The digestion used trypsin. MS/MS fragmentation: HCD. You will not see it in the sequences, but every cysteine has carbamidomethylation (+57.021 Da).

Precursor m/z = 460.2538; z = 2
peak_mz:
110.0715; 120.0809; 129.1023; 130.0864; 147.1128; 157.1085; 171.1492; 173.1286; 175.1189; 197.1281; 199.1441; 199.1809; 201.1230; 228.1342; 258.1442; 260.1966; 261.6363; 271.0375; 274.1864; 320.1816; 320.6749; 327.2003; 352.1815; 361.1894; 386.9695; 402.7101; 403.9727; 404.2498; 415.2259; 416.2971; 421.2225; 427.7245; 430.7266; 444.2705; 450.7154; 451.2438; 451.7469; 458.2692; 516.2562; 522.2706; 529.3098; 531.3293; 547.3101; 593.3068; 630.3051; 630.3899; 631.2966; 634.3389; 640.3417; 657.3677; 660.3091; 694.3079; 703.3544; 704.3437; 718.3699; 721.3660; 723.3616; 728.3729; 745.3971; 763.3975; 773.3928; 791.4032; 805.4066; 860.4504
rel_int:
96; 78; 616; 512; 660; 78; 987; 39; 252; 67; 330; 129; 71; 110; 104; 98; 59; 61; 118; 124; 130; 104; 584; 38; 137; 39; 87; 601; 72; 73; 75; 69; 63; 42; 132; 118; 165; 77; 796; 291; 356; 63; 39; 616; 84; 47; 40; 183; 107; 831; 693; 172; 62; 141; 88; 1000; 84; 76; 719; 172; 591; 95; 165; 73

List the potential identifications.
1. VVQATM(ox)VR, 99%

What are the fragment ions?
[(175.1189, "y1"), (274.1864, "y2"), (421.2225, "y3"), (522.2706, "y4"), (261.6363, "y4 2+"), (593.3068, "y5"), (721.3660, "y6"), (361.1894, "y6 2+"), (199.1441, "b2"), (327.2003, "b3"), (745.3971, "b7"), (157.1085, "y1-H2O"), (458.2692, "y4-CH4SO"), (529.3098, "y5-CH4SO"), (657.3677, "y6-CH4SO"), (703.3544, "y6-H2O"), (704.3437, "y6-NH3"), (352.1815, "y6-H2O 2+"), (171.1492, "a2")]

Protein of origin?
E3 ubiquitin-protein ligase HERC2 (HERC2, O95714), residues 4403 to 4410.

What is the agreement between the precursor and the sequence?
Taking 460.2551 as the calculated m/z, the error equals -2.9 ppm.